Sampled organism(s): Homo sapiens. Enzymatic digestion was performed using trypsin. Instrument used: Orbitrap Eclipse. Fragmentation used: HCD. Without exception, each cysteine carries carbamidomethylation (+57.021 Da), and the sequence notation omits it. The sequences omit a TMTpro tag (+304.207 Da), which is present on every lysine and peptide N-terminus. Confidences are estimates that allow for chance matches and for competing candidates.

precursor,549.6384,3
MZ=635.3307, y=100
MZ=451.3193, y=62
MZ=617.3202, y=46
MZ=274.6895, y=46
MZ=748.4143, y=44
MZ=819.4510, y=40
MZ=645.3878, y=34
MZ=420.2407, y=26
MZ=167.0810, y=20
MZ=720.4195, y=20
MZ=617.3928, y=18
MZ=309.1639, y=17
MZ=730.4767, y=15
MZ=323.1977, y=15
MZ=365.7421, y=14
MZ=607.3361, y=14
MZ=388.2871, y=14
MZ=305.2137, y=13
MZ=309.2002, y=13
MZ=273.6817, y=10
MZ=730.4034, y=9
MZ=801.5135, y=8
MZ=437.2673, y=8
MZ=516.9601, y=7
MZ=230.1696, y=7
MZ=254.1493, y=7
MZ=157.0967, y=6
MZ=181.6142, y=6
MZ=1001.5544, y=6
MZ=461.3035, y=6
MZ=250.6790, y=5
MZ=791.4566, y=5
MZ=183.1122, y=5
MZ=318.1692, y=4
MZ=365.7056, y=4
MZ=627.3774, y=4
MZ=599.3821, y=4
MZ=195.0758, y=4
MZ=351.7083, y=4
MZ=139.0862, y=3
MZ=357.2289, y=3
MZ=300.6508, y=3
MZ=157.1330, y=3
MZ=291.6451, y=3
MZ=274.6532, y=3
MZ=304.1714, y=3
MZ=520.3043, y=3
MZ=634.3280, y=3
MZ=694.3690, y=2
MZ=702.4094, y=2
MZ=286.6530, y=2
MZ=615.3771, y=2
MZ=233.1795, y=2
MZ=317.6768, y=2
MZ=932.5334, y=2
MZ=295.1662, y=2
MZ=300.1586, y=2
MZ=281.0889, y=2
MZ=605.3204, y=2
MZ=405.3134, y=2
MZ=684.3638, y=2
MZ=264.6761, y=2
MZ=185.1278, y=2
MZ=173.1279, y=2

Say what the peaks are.
y1 +K (451.3193) | y2++ +P (274.6895) | b1 +D (420.2407) | b3 +QS (635.3307) | b4 +L (748.4143) | b5 +A (819.4510) | b6 +L (932.5334) | y3-H3PO4 (617.3928) | y3-H3PO4++ (309.2002) | y4-H3PO4 (730.4767) | y4-H3PO4++ (365.7421) | y5-H3PO4 (801.5135) | b3-H2O (617.3202) | b4-H2O (730.4034) | b7-H3PO4 (1001.5544) | a2 (520.3043) | a3 (607.3361) | a4 (720.4195) | a5 (791.4566) | internal LA-CO (157.1330) | internal LA (185.1278) | internal LS(+79.97) (281.0889) | intact tag (305.2137)

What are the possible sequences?
DQSLALS(+79.97)PK 99%

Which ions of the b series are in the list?
b1, b3, b4, b5 and b6.

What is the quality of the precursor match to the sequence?
The deviation from the calculated m/z of 549.6385 is -0.2 ppm.

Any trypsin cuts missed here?
There are none.